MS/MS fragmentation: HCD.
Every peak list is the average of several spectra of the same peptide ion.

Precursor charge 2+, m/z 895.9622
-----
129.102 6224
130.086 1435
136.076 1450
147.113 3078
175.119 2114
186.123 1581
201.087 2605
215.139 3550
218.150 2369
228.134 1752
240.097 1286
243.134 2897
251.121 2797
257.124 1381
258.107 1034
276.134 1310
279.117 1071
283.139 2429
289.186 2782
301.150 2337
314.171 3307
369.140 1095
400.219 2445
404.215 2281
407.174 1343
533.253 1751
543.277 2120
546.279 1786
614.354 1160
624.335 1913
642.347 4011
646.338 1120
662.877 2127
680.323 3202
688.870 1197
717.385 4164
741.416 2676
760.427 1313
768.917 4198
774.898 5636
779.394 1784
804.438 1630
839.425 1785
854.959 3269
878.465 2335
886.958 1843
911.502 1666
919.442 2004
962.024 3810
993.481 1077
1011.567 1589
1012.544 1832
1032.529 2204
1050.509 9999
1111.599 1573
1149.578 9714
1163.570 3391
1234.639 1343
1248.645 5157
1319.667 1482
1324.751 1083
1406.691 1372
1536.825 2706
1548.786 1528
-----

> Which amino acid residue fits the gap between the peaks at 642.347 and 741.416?
The distance between the peaks is 99.069, which fits the residue mass of valine (V), 99.068.

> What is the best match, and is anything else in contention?
- LEN(deam)GKVVGDVVFEDAAK (99%)

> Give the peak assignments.
y1 147.113 | y2 218.150 | y3 289.186 | y4 404.215 | y5 533.253 | y6 680.323 | y7 779.394 | y8 878.465 | y9 993.481 | y10 1050.509 | y11 1149.578 | y12 1248.645 | y13++ 688.870 | y14++ 717.385 | y15 1548.786 | y15++ 774.898 | y16++ 839.425 | b2 243.134 | b5 543.277 | b6 642.347 | b7 741.416 | b11 1111.599 | y1-H2O 129.102 | y1-NH3 130.086 | b6-H2O 624.335 | a2 215.139 | a6 614.354 | precursor-H2O++ 886.958 | int(GK) 186.123 | int(DAA) 258.107 | int(N(deam)GK) 301.150 | int(DVV) 314.171 | int(N(deam)GKV) 400.219

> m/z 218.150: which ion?
The ion y2 gives the peak at m/z 218.150; it corresponds to the last 2 residues (AK), charge 1+.

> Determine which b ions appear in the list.
b2, b5, b6, b7 and b11.

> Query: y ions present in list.
y1, y2, y3, y4, y5, y6, y7, y8, y9, y10, y11, y12, y13, y14, y15 and y16.

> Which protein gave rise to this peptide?
Bifunctional protein FolD (folD, P24186), residues 235 to 251.